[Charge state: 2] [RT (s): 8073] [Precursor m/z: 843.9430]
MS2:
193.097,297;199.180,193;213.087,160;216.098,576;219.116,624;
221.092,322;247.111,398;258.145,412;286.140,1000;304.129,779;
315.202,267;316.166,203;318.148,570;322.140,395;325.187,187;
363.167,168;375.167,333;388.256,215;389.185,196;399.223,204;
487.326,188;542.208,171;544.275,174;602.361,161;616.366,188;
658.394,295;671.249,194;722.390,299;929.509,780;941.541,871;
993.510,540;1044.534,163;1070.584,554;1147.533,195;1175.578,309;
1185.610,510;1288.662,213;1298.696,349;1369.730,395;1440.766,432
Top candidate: M(ox)VAALDEPLESNLLR 99%
Modified residues: oxidation on M1; Calculated monoisotopic mass: 1685.8658 Da; Mass error: +3.3 ppm; Cleavages seen: 7 of 14; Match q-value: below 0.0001; From protein: CobN protein, putative (CT0418, Q8KFA9); Position in protein: 979-993; Precursor neutral mass: 1685.871 Da
Fragment assignments: 219.116 a(2); 247.111 b(2); 318.148 b(3); 325.187 b(4)-CH4SO; 389.185 b(4); 602.361 y(5); 941.541 y(8); 1070.584 y(9); 1185.610 y(10); 1298.696 y(11); 1369.730 y(12); 1440.766 y(13)

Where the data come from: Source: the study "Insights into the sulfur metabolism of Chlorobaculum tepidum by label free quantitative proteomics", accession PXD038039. Species sampled: Chlorobaculum tepidum TLS. Recorded for this sample: material: whole cell lysate; time: 40 hours post incubation. Protease used: trypsin. Fragmentation = HCD.